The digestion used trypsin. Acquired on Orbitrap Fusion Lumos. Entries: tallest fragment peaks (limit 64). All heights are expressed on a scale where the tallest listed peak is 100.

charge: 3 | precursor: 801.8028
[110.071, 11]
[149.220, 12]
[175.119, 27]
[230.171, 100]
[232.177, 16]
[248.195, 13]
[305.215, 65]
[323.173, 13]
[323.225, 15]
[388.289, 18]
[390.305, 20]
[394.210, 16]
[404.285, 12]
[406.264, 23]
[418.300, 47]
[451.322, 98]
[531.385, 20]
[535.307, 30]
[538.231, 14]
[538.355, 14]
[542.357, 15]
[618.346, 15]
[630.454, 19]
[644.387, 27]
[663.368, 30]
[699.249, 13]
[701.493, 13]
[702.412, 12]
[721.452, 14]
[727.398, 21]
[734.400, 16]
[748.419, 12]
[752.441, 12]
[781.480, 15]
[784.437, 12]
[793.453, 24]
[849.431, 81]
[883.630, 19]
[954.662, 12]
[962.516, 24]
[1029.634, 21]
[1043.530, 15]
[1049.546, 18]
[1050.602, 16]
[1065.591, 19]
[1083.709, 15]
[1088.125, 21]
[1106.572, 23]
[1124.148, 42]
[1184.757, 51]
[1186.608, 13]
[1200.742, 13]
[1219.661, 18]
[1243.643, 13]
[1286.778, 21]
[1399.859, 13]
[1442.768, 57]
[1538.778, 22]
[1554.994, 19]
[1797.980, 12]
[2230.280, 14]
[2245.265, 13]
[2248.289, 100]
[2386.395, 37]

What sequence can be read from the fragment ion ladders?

The neutral mass is 2402.387 Da for the 3+ precursor at m/z 801.8028.

y series, C-terminal end first, starting from the mass of water plus a proton (19.018):
y1 451.322: +432.304 = K(+304.21)
y2 883.630: +432.308 = K(+304.21)
y3 954.662: +71.032 = A
y4 1083.709: +129.047 = E
y5 1184.757: +101.048 = T
y 1554.994: +370.237 = a gap that this step does not resolve
Gap between the last y ion and the whole peptide (MH+): 848.40 = a gap that this step does not resolve

b series, N-terminal end first, starting from the mass of a proton (1.007):
b1 406.264: +405.257 = T with the terminal +304.21
b2 535.307: +129.043 = E
b3 663.368: +128.061 = Q
b4 734.400: +71.032 = A
b5 849.431: +115.031 = D
b6 962.516: +113.085 = L/I
b7 1049.546: +87.030 = S
b8 1106.572: +57.026 = G
b9 1219.661: +113.089 = L/I

The matched peptide is [+304.2071]-TEQADLSGITEAK[+304.2071]K[+304.2071], calculated mass 2402.384 Da. The ladders do not distinguish L from I.

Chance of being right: 99%
Labelled peaks: [(451.322, "y1"), (849.431, "b5"), (305.215, "tag ion"), (1184.757, "y5"), (535.307, "b2"), (663.368, "b3"), (962.516, "b6"), (1106.572, "b8"), (406.264, "b1"), (883.630, "y2"), (1554.994, "y9"), (1049.546, "b7"), (1219.661, "b9"), (734.400, "b4"), (542.357, "y4²⁺"), (1083.709, "y4"), (721.452, "y8²⁺"), (954.662, "y3")]